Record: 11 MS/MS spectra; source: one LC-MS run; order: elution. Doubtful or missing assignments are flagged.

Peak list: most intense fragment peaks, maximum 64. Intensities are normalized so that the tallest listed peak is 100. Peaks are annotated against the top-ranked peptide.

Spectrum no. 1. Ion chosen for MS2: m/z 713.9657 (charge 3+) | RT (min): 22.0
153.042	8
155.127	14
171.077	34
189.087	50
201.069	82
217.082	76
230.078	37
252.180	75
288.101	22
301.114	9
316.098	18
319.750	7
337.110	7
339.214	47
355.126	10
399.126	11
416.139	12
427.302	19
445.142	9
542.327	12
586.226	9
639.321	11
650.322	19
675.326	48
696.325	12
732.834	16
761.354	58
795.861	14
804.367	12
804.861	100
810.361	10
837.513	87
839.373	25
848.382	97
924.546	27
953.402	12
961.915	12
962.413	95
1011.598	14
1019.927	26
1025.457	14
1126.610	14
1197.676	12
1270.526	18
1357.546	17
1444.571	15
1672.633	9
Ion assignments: 155.13 = y1, 189.09 = a2, 217.08 = b2, 230.08 = internal DN, 252.18 = y2, 288.10 = internal C[+125.0477]S-CO, 301.11 = internal DNA, 316.10 = internal C[+125.0477]S, 339.21 = y3, 416.14 = internal DNAD, 445.14 = b3, 639.32 = y6, 675.33 = y13 2+, 732.83 = y14 2+, 761.35 = y15 2+, 795.86 = y16-H2O 2+, 804.86 = y16 2+, 839.37 = y17-H2O 2+, 848.38 = y17 2+, 953.40 = y18-H2O 2+, 962.41 = y18 2+, 1019.93 = y19 2+, 1025.46 = y10
ID: TDC[+125.0477]SSGDASR[+10.0083]PSSDNADSPK[+8.0142]
Reliability: 0.90
Neutral mass: 2138.875 Da

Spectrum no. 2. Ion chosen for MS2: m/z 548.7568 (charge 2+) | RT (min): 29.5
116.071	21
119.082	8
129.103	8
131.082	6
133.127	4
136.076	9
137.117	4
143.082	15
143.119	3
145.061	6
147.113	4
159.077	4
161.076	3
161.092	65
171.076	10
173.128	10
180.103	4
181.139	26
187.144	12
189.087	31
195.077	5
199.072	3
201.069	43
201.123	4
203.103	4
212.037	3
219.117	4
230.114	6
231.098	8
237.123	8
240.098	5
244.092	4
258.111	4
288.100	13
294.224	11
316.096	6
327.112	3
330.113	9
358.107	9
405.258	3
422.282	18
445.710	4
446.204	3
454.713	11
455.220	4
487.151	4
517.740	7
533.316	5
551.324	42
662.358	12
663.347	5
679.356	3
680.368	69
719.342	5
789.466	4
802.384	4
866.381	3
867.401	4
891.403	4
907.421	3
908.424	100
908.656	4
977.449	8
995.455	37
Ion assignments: 161.09 = a2, 171.08 = b2-H2O, 181.14 = y1, 189.09 = b2, 230.11 = internal EQ-CO, 240.10 = internal EQ-H2O, 258.11 = internal EQ, 288.10 = internal SC[+125.0477]-CO, 294.22 = y2, 316.10 = internal SC[+125.0477], 330.11 = internal C[+125.0477]E-CO, 358.11 = internal C[+125.0477]E, 405.26 = y3-NH3, 422.28 = y3, 445.71 = y6-H2O 2+, 446.20 = y6-NH3 2+, 454.71 = y6 2+, 487.15 = internal C[+125.0477]EE, 533.32 = y4-H2O, 551.32 = y4, 662.36 = y5-H2O, 663.35 = y5-NH3, 680.37 = y5, 891.40 = y6-NH3, 908.42 = y6, 977.45 = y7-H2O, 995.46 = y7
ID: TSC[+125.0477]EEQIR[+6.0201]
Reliability: 0.90
Neutral mass: 1095.499 Da

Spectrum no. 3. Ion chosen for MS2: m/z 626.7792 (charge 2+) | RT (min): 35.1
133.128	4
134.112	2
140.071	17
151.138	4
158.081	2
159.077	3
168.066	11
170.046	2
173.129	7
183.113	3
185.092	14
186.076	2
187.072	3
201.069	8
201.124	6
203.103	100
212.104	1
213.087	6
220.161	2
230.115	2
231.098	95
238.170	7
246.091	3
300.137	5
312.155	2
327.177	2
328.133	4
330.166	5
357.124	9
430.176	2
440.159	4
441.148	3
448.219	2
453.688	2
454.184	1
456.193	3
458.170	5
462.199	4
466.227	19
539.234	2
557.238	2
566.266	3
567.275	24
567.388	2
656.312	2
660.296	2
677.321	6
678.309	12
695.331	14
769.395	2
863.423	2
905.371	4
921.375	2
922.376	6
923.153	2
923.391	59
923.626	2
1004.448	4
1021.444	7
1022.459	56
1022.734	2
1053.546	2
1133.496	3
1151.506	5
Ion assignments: 133.13 = y1-H2O, 134.11 = y1-NH3, 151.14 = y1, 203.10 = a2, 212.10 = internal QT-H2O, 213.09 = b2-H2O, 220.16 = y2-H2O, 230.12 = internal QT, 231.10 = b2, 238.17 = y2, 300.14 = internal VC[+125.0477]-CO, 312.16 = b3-H2O, 328.13 = internal VC[+125.0477], 330.17 = b3, 357.12 = internal C[+125.0477]Q, 440.16 = internal C[+125.0477]QT-H2O, 448.22 = y3-H2O, 453.69 = y6-NH3 2+, 456.19 = internal VC[+125.0477]Q, 458.17 = internal C[+125.0477]QT, 462.20 = y6 2+, 466.23 = y3, 557.24 = internal VC[+125.0477]QT, 567.28 = y4, 677.32 = y5-H2O, 678.31 = y5-NH3, 695.33 = y5, 905.37 = y6-H2O, 923.39 = y6, 1004.45 = y7-H2O, 1022.46 = y7, 1133.50 = y8-H2O, 1151.51 = y8
ID: TEVC[+125.0477]QTC[+125.0477]SK[+4.0251]
Reliability: 0.90
Neutral mass: 1251.544 Da

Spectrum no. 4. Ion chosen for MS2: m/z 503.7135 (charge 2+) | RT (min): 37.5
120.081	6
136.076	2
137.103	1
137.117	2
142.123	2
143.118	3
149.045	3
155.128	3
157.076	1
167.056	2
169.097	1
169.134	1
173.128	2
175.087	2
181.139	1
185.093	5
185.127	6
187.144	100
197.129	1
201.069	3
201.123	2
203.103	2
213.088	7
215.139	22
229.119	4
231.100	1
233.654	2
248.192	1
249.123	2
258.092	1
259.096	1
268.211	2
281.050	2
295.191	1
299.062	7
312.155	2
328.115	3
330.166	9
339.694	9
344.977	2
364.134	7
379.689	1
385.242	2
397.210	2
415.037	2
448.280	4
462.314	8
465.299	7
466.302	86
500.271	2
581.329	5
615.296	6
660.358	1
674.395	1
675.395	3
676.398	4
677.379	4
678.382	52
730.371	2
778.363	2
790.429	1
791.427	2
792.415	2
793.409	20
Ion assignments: 136.08 = imm(Y), 185.13 = y1, 201.07 = a1, 364.13 = a2, 385.24 = y3, 500.27 = y4, 615.30 = y5, 778.36 = y6
ID: C[+125.0477]YDDLSR[+10.0083]
Reliability: 0.80
Neutral mass: 1005.412 Da

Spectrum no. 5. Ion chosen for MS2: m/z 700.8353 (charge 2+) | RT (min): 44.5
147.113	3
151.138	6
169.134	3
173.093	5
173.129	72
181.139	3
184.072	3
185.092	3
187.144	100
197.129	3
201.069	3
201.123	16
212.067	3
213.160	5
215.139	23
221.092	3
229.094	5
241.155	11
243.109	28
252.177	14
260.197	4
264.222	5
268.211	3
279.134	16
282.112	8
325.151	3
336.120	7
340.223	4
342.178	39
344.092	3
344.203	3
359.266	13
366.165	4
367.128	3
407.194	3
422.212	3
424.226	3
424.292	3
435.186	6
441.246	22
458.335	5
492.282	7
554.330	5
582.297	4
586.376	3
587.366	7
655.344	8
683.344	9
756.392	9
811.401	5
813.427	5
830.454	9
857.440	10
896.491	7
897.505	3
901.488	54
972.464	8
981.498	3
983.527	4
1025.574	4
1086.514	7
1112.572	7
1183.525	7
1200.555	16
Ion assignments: 151.14 = y1, 173.13 = a2, 201.12 = b2, 264.22 = y2, 342.18 = internal INN, 366.17 = internal TTY, 492.28 = y3, 655.34 = y4, 756.39 = y5, 857.44 = y6, 972.46 = y7, 1086.51 = y8, 1183.53 = y9-NH3, 1200.56 = y9
ID: SINNDTTYC[+125.0477]IK[+4.0251]
Reliability: 0.90
Neutral mass: 1399.656 Da

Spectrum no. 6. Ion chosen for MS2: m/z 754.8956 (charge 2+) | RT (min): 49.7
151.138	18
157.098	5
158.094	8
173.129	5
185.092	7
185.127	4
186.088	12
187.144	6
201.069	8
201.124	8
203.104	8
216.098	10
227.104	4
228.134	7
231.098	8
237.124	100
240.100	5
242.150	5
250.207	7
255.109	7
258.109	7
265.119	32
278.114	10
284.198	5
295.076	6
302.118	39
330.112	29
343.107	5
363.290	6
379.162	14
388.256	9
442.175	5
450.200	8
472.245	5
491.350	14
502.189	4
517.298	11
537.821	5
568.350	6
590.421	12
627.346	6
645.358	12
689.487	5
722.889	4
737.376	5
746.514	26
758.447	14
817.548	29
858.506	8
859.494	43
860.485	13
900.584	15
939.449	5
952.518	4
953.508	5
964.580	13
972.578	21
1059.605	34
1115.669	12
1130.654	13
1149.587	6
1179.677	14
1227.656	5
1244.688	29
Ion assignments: 151.14 = y1, 228.13 = internal AGV, 250.21 = y2, 302.12 = a2, 330.11 = b2, 363.29 = y3, 491.35 = y4, 590.42 = y5, 689.49 = y6, 722.89 = precursor-CH4SO 2+, 746.51 = y7, 817.55 = y8, 900.58 = y9-CH4SO, 964.58 = y9, 1115.67 = y11-CH4SO, 1179.68 = y11
ID: TC[+125.0477]SQM[+15.9949]AGVVQLVK[+4.0251]
Reliability: 0.90
Neutral mass: 1507.777 Da

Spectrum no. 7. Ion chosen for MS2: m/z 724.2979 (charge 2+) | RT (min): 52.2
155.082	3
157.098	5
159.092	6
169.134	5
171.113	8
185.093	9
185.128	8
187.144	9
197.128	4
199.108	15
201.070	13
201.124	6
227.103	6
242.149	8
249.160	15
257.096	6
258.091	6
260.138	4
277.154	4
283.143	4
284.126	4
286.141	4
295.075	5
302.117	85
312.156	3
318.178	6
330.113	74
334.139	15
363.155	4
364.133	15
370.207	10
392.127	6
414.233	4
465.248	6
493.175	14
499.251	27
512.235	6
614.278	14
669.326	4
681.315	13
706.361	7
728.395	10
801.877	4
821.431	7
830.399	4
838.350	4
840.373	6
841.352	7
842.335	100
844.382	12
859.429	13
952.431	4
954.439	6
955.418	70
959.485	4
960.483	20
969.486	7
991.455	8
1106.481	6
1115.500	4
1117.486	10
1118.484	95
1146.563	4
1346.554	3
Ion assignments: 185.13 = y1, 242.15 = y2, 249.16 = internal YI-CO, 277.15 = internal YI, 302.12 = a2, 330.11 = b2, 364.13 = internal C[+125.0477]Y-CO, 370.21 = y3, 392.13 = internal C[+125.0477]Y, 493.18 = b3, 499.25 = y4, 614.28 = y5, 842.34 = y6, 955.42 = y7, 1118.48 = y8
ID: TC[+125.0477]YIC[+125.0477]DEQGR[+10.0083]
Reliability: 0.90
Neutral mass: 1446.581 Da

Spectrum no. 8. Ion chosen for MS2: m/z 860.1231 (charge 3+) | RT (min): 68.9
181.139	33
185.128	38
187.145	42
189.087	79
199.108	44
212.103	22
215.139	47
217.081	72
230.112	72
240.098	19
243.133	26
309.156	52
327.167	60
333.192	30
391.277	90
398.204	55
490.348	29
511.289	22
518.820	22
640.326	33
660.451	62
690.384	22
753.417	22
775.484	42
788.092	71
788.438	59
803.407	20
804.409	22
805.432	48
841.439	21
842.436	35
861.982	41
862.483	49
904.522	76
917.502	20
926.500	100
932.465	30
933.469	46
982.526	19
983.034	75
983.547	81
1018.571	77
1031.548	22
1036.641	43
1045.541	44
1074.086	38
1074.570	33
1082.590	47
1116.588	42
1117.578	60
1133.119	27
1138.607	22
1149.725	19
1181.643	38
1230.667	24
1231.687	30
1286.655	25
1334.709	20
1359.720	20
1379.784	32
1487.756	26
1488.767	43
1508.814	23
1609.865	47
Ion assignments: 181.14 = y1, 185.13 = internal AL, 187.15 = internal LT-CO, 189.09 = a2, 199.11 = internal PT, 212.10 = internal TQ-H2O, 215.14 = internal LT, 217.08 = b2, 230.11 = internal TQ, 243.13 = internal LE, 309.16 = internal PTQ-H2O, 327.17 = internal PTQ, 391.28 = y3, 398.20 = internal PTQA, 490.35 = y4, 511.29 = internal PTQAL, 518.82 = y9 2+, 660.45 = y6, 690.38 = y12 2+, 775.48 = y7, 788.09 = y21 3+, 805.43 = y14 2+, 861.98 = y15 2+, 862.48 = y15 2+ isotope, 904.52 = y8, 917.50 = y16-H2O 2+, 926.50 = y16 2+, 983.03 = y17 2+, 1018.57 = y18 2+, 1036.64 = y9, 1074.09 = y19-NH3 2+, 1082.59 = y19 2+, 1133.12 = y20 2+, 1149.73 = y10, 1181.64 = y21 2+, 1379.78 = y12, 1508.81 = y13, 1609.87 = y14
ID: SEPTQALELTEDDIK[Label:2H(4)]EDGIVPLR[Label:13C(6)]
Reliability: 0.99
Mods: a SILAC label on K15 and a heavy SILAC label on R23
Calculated monoisotopic mass: 2577.3419 Da
Matched intensity: 68%
Neutral mass: 2577.347 Da
Order not fixed by the main ion series: S1-E2, G18-I19, P21-L22

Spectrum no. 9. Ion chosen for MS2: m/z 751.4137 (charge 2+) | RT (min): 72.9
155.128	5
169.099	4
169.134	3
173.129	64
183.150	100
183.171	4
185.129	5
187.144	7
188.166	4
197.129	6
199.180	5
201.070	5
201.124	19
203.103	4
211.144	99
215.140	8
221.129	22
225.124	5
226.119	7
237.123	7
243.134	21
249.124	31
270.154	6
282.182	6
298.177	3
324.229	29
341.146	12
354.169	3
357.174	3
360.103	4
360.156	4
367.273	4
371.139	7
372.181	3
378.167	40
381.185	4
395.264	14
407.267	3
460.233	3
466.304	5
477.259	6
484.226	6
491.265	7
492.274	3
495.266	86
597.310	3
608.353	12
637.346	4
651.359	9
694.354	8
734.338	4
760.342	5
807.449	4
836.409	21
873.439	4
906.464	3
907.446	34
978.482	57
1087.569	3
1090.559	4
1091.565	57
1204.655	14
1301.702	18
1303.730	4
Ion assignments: 155.13 = y1, 169.13 = internal VP-CO, 173.13 = a2, 183.15 = internal PL-CO, 185.13 = internal LA, 197.13 = internal VP, 201.12 = b2, 211.14 = internal PL, 226.12 = internal PQ, 270.15 = y2, 298.18 = b3, 324.23 = internal PLL, 341.15 = internal PQD, 371.14 = internal AAC[+125.0477], 381.19 = y3-NH3, 395.26 = internal PLLA, 466.30 = internal PLLAA, 477.26 = y4-H2O, 484.23 = internal LAAC[+125.0477], 495.27 = y4, 608.35 = y5, 651.36 = y11 2+, 836.41 = y6, 907.45 = y7, 978.48 = y8, 1091.57 = y9, 1204.66 = y10, 1301.70 = y11
ID: TVPLLAAC[+125.0477]LPQDK[+8.0142]
Reliability: 0.90
Neutral mass: 1500.813 Da

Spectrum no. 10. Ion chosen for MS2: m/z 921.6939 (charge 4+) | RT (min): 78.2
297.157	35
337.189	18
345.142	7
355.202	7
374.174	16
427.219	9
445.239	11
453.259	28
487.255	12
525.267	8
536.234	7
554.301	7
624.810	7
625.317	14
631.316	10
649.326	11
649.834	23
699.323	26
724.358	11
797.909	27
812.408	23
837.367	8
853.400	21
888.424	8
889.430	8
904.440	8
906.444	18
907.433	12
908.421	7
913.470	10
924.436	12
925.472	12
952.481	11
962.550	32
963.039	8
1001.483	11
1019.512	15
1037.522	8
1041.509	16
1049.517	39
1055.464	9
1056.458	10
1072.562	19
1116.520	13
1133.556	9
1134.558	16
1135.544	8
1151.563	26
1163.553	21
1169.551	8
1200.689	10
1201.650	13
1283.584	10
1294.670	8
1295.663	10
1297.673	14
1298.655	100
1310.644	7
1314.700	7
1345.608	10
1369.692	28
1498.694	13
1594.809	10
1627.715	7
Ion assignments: 345.14 = b3, 453.26 = y4, 525.27 = y9 2+, 554.30 = y5, 853.40 = y7, 906.44 = y16 2+, 952.48 = y8, 1049.52 = y9, 1163.55 = y10, 1283.58 = y23-NH3 2+, 1310.64 = y11, 1345.61 = b12
ID: TQDSEGSFK[+8.0142]LEDPTEVTPGLSFFNPVC[+125.0477]ATPNSK[+8.0142]
Reliability: 0.90
Neutral mass: 3682.746 Da

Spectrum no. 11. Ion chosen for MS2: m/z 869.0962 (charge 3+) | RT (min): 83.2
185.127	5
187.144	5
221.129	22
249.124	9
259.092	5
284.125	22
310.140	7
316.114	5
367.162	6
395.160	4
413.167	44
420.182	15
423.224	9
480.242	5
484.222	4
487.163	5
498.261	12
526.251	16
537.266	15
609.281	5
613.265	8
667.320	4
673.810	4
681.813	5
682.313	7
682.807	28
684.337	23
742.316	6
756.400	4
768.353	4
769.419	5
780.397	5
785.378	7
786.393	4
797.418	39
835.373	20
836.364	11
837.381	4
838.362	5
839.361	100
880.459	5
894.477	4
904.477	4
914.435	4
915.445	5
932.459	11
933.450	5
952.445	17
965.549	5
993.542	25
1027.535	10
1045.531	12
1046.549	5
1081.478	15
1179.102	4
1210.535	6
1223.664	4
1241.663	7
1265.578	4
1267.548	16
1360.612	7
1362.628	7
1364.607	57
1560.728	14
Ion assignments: 185.13 = y1, 221.13 = a2, 249.12 = b2, 259.09 = internal EE, 284.13 = internal PGE, 310.14 = internal PPD, 316.11 = internal GEE, 413.17 = internal PGEE, 420.18 = y6 2+, 423.22 = internal PPDL, 484.22 = y3, 526.25 = internal PGEEL, 537.27 = internal PPDLN, 613.27 = y4, 673.81 = y11-H2O 2+, 682.81 = y11 2+, 684.34 = internal PPDLNF, 742.32 = y5, 768.35 = b7-NH3, 785.38 = b7, 839.36 = y6, 914.44 = b8-H2O, 932.46 = b8, 952.45 = y7, 1027.54 = b9-H2O, 1045.53 = b9, 1081.48 = y8, 1210.54 = y9, 1223.66 = b11-H2O, 1241.66 = b11, 1267.55 = y10, 1364.61 = y11, 1560.73 = y13
ID: TFPPDLNFLPVPGEELPEEC[+125.0477]AR[+10.0083]
Reliability: 0.90
Neutral mass: 2604.267 Da

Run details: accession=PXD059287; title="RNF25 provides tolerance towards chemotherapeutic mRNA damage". The sample was taken from Homo sapiens. Recorded for this sample: strain: HAP1; material: cells; dose: 5 µM; time: 4 hours; extract: diGly (ubiquitin remnant) peptide enrichment. Digestion: trypsin. Fragment spectra were generated by HCD and measured on Q Exactive Plus.